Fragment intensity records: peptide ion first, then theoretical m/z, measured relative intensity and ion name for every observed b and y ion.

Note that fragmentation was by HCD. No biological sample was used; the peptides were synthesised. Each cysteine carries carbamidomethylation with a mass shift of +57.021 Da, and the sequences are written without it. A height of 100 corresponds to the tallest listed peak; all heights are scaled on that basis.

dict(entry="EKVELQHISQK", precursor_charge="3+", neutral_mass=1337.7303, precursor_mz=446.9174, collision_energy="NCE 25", mz=np.array([147.113, 258.145, 275.171, 306.677, 357.213, 362.203, 370.706, 427.248, 432.732, 475.287, 486.256, 489.274, 491.769, 532.790, 541.304, 596.820, 599.340, 605.351, 612.346, 727.398, 740.405, 853.489, 864.457, 982.532]), rel_int=np.array([11, 4, 2, 16, 5, 27, 4, 24, 6, 25, 2, 2, 35, 8, 100, 8, 2, 5, 24, 2, 4, 5, 1, 1]), ion=["y1", "b2", "y2", "y5++", "b3", "y3", "y6++", "y7++", "b7++", "y4", "b4", "b8++", "y8++", "b9++", "y9++", "b10++", "b5", "y10++", "y5", "b6", "y6", "y7", "b7", "y8"])

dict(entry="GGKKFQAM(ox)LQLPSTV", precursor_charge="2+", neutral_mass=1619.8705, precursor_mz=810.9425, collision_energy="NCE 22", mz=np.array([219.134, 243.145, 306.166, 371.240, 403.219, 516.303, 518.309, 553.295, 609.837, 644.361, 646.367, 658.363, 701.879, 717.404, 752.403, 753.921, 757.445, 864.440, 904.481, 975.518, 977.524, 1105.582, 1218.666, 1250.645]), rel_int=np.array([5, 2, 1, 3, 100, 20, 3, 4, 18, 4, 6, 9, 14, 5, 27, 2, 4, 5, 1, 2, 5, 11, 52, 1]), ion=["y2", "b3", "y3", "b4", "y4", "y5", "b5", "b10++", "b11++", "y6", "b6", "b12++", "b13++", "b7", "b14++", "y13++", "y7", "b8", "y8", "y9", "b9", "b10", "b11", "y11"])

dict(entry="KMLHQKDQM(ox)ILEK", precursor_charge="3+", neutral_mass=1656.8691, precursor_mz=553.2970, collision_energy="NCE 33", mz=np.array([147.113, 260.143, 276.155, 319.676, 373.227, 383.723, 389.239, 441.237, 502.324, 505.266, 510.286, 510.773, 574.803, 578.784, 635.326, 638.344, 643.332, 649.359, 691.868, 699.874, 756.389, 765.394, 777.417, 881.466, 892.444, 1009.525, 1020.539, 1148.598]), rel_int=np.array([96, 15, 47, 4, 15, 13, 38, 21, 13, 15, 36, 15, 9, 19, 38, 19, 81, 11, 21, 68, 23, 100, 15, 6, 30, 4, 21, 13]), ion=["y1", "b2", "y2", "b5++", "b3", "b6++", "y3", "b7++", "y4", "b8++", "b4", "y8++", "y9++", "b9++", "b10++", "b5", "y10++", "y5", "b11++", "y11++", "b12++", "y12++", "y6", "b7", "y7", "b8", "y8", "y9"])

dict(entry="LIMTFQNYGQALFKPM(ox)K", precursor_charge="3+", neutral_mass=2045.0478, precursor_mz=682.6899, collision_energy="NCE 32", mz=np.array([147.113, 227.175, 294.148, 358.216, 390.228, 391.201, 425.746, 459.264, 518.286, 519.296, 599.818, 606.332, 656.840, 666.364, 720.869, 779.448, 794.403, 844.927, 848.433, 850.486, 910.447, 966.989, 978.544, 1035.566, 1198.629, 1312.672]), rel_int=np.array([6, 100, 5, 8, 2, 88, 2, 6, 6, 31, 6, 3, 16, 27, 18, 19, 31, 31, 3, 23, 60, 5, 6, 30, 11, 12]), ion=["y1", "b2", "y2", "b3", "y6++", "y3", "y7++", "b4", "y9++", "y4", "y10++", "b5", "y11++", "y5", "y12++", "y6", "y13++", "y14++", "b7", "y7", "y15++", "y16++", "y8", "y9", "y10", "y11"])

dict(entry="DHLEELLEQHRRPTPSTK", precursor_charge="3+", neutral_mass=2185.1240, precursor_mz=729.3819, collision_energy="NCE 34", mz=np.array([147.113, 248.160, 253.093, 335.193, 366.177, 432.245, 495.220, 540.307, 604.336, 624.262, 725.400, 781.942, 846.463, 910.984, 967.526]), rel_int=np.array([16, 4, 100, 4, 18, 4, 4, 3, 6, 3, 4, 9, 13, 50, 69]), ion=["y1", "y2", "b2", "y3", "b3", "y4", "b4", "y9++", "y10++", "b5", "y12++", "y13++", "y14++", "y15++", "y16++"])